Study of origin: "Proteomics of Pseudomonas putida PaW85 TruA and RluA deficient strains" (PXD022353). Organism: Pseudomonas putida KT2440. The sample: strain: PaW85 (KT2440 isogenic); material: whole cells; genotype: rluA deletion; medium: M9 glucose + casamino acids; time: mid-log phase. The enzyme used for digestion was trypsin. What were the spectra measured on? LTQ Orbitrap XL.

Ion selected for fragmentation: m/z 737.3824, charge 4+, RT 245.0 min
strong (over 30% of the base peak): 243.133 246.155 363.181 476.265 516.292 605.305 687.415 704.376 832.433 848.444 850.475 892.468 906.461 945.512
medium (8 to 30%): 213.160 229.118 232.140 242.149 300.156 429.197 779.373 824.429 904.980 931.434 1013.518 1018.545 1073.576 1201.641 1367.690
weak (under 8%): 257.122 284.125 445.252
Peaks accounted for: 229.118 is int. DL, 232.140 is y2, 242.149 is int. LQ, 243.133 is int. EL, 257.122 is int. QQ, 300.156 is b3, 363.181 is y3, 429.197 is b4, 476.265 is y4, 605.305 is y5, 704.376 is y6, 832.433 is y7, 945.512 is y8, 1073.576 is y9, 1201.641 is y10
What it could be:
* GELEITDLNNLYLQQQQLQVEIMGR at M+1 (85%)
* GELEITDLNNLYLQQEQLQVEIMGR (5%)
More than one peptide fits the precursor and some of the fragments.
Mods: none